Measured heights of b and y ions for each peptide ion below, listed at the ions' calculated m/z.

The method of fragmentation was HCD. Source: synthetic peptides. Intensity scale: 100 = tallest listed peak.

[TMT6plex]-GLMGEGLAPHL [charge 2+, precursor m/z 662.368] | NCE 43
269.161;73.00 (y2)
287.192;32.01 (b1)
366.214;30.00 (y3)
400.276;27.00 (b2)
437.251;1.00 (y4)
531.316;31.01 (b3)
550.335;3.00 (y5)
588.338;20.00 (b4)
607.356;2.00 (y6)
717.380;28.00 (b5)
774.402;100.00 (b6)
887.486;37.01 (b7)
958.523;18.99 (b8)

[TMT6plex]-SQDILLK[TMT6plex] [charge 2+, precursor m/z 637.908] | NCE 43
317.202;21.00 (b1)
376.276;43.99 (y1)
445.261;10.00 (b2)
489.360;25.00 (y2)
560.288;100.00 (b3)
602.444;18.01 (y3)
673.372;31.01 (b4)
715.528;12.00 (y4)
786.456;22.00 (b5)
830.555;4.00 (y5)
899.540;6.00 (b6)
958.613;1.00 (y6)

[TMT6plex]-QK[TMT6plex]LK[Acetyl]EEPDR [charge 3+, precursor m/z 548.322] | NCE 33
175.119;74.02 (y1)
358.247;7.00 (b2++)
387.199;36.01 (y3)
414.789;9.00 (b3++)
499.842;21.00 (b4++)
516.241;11.00 (y4)
564.363;35.01 (b5++)
628.884;79.00 (b6++)
643.369;8.00 (y8++)
645.284;5.00 (y5)
734.924;100.00 (b8++)
815.389;3.00 (y6)
928.473;3.00 (y7)

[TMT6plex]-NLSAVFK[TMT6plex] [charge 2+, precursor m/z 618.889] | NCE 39
344.213;100.00 (b1)
376.276;54.98 (y1)
457.297;43.99 (b2)
523.344;62.01 (y2)
544.329;37.01 (b3)
615.366;52.98 (b4)
622.413;28.00 (y3)
693.450;22.00 (y4)
714.435;43.99 (b5)
780.482;37.01 (y5)
861.503;12.00 (b6)
893.566;17.00 (y6)

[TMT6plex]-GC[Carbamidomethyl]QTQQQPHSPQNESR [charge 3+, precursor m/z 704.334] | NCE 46
175.119;35.01 (y1)
262.151;58.01 (y2)
287.192;27.00 (b1)
391.194;6.00 (y3)
447.222;81.98 (b2)
505.237;10.00 (y4)
575.281;100.00 (b3)
633.295;12.00 (y5)
676.329;64.99 (b4)
730.348;77.98 (y6)
804.387;60.99 (b5)
817.380;62.99 (y7)
932.446;32.01 (b6)
954.439;16.00 (y8)
1051.492;40.99 (y9)
1060.504;11.00 (b7)

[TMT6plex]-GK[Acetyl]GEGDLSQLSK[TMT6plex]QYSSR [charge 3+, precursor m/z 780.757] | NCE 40
175.119;36.01 (y1)
262.151;10.00 (y2)
287.192;16.00 (b1)
322.184;7.00 (b4++)
349.183;15.00 (y3)
408.208;4.00 (b6++)
457.297;40.99 (b2)
499.285;3.00 (y6++)
508.267;3.00 (b8++)
512.246;16.00 (y4)
514.319;23.00 (b3)
542.801;4.00 (y7++)
599.343;4.00 (y8++)
640.305;9.00 (y5)
643.361;26.00 (b4)
700.383;8.00 (b5)
706.888;5.00 (y10++)
763.430;15.00 (y11++)
815.410;100.00 (b6)
849.455;4.00 (y13++)
850.983;3.00 (b12++)
928.494;15.00 (b7)
997.563;10.00 (y6)
1015.526;11.00 (b8)
1083.576;5.00 (b16++)
1084.595;17.00 (y7)
1143.584;8.00 (b9)
1197.679;5.00 (y8)
1412.770;4.00 (y10)

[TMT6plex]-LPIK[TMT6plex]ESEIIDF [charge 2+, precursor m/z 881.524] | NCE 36
166.086;2.00 (y1)
281.113;4.00 (y2)
343.254;56.01 (b1)
394.197;1.00 (y3)
440.307;2.00 (b2)
520.349;10.00 (b5++)
553.391;3.00 (b3)
563.865;8.00 (b6++)
628.387;100.00 (b7++)
684.929;56.01 (b8++)
741.471;20.00 (b9++)
798.984;39.99 (b10++)
910.649;1.00 (b4)
1126.724;1.00 (b6)
1209.656;3.00 (y8)
1255.766;7.00 (b7)
1368.850;2.00 (b8)
1419.793;18.99 (y10)

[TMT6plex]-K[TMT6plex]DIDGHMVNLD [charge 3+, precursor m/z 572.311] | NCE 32
247.129;5.00 (y2)
351.731;10.00 (b2++)
361.172;2.00 (y3)
465.787;15.00 (b4++)
494.297;21.00 (b5++)
562.827;100.00 (b6++)
628.347;29.00 (b7++)
677.881;10.00 (b8++)
734.903;10.00 (b9++)
930.566;1.00 (b4)
987.588;1.00 (b5)

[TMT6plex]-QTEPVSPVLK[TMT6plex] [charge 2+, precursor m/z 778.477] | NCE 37
358.229;60.01 (b1)
376.276;75.00 (y1)
459.276;36.01 (b2)
484.821;2.00 (y7++)
489.360;41.99 (y2)
588.319;100.00 (b3)
685.372;12.00 (b4)
685.481;79.00 (y4)
772.513;48.00 (y5)
784.440;29.00 (b5)
871.472;32.01 (b6)
968.634;68.99 (y7)
1067.593;15.00 (b8)
1097.677;7.00 (y8)
1180.677;11.00 (b9)
1198.724;18.01 (y9)

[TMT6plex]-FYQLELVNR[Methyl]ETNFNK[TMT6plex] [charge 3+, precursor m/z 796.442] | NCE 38
376.276;54.98 (y1)
377.239;100.00 (b1)
490.319;54.00 (y2)
540.302;60.01 (b2)
576.322;7.00 (y7++)
633.344;13.00 (y8++)
637.387;34.01 (y3)
668.361;83.01 (b3)
682.878;10.00 (y9++)
739.420;52.00 (y10++)
751.430;39.99 (y4)
768.425;9.00 (b10++)
781.445;54.00 (b4)
803.941;29.00 (y11++)
852.478;52.00 (y5)
860.483;27.00 (y12++)
875.970;9.00 (b12++)
910.487;93.99 (b5)
924.512;28.00 (y13++)
949.504;7.00 (b13++)
981.520;31.01 (y6)
1006.044;56.01 (y14++)
1006.526;79.98 (b14++)
1023.571;54.98 (b6)
1122.640;27.00 (b7)
1236.683;15.00 (b8)

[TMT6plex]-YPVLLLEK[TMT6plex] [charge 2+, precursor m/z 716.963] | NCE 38
366.247;6.00 (y4++)
376.276;40.99 (y1)
393.234;100.00 (b1)
490.286;7.00 (b2)
505.318;27.00 (y2)
520.849;2.00 (y7++)
589.355;16.00 (b3)
618.402;32.01 (y3)
702.439;18.99 (b4)
731.486;24.00 (y4)
815.523;16.00 (b5)
844.570;18.01 (y5)
928.607;7.00 (b6)
943.639;4.00 (y6)
1040.692;62.01 (y7)
1057.650;5.00 (b7)

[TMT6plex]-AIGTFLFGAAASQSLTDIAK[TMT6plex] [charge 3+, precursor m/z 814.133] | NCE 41
301.207;37.99 (b1)
376.276;96.00 (y1)
414.291;23.00 (b2)
447.313;85.99 (y2)
471.313;9.00 (b3)
560.397;47.00 (y3)
572.361;30.00 (b4)
675.424;29.00 (y4)
719.429;97.02 (b5)
776.472;38.99 (y5)
832.513;100.00 (b6)
889.556;16.00 (y6)
976.588;16.00 (y7)
979.581;15.00 (b7)
1036.603;23.00 (b8)
1107.640;18.99 (b9)
1178.677;14.00 (b10)
1191.678;6.00 (y9)
1249.714;7.00 (b11)
1262.715;5.00 (y10)

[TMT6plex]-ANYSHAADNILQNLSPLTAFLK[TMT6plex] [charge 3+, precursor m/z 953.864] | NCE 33
376.276;24.00 (y1)
401.706;8.00 (b5++)
415.250;1.00 (b2)
437.224;12.00 (b6++)
472.743;9.00 (b7++)
489.360;18.99 (y2)
509.829;9.00 (y7++)
530.256;21.00 (b8++)
553.345;2.00 (y8++)
587.278;100.00 (b9++)
636.428;23.00 (y3)
643.820;97.02 (b10++)
665.346;6.00 (b4)
700.362;40.99 (b11++)
707.465;17.00 (y4)
764.391;41.99 (b12++)
802.405;9.00 (b5)
808.513;20.00 (y5)
821.413;45.00 (b13++)
873.442;7.00 (b6)
877.955;27.00 (b14++)
944.479;5.00 (b7)
969.997;1.00 (b16++)
1018.650;64.99 (y7)
1059.506;7.00 (b8)
1105.682;37.99 (y8)
1173.549;4.00 (b9)
1218.766;8.00 (y9)
1286.633;7.00 (b10)
1332.809;8.00 (y10)
1399.717;6.00 (b11)
1460.867;5.00 (y11)
1527.775;2.00 (b12)
1573.952;2.00 (y12)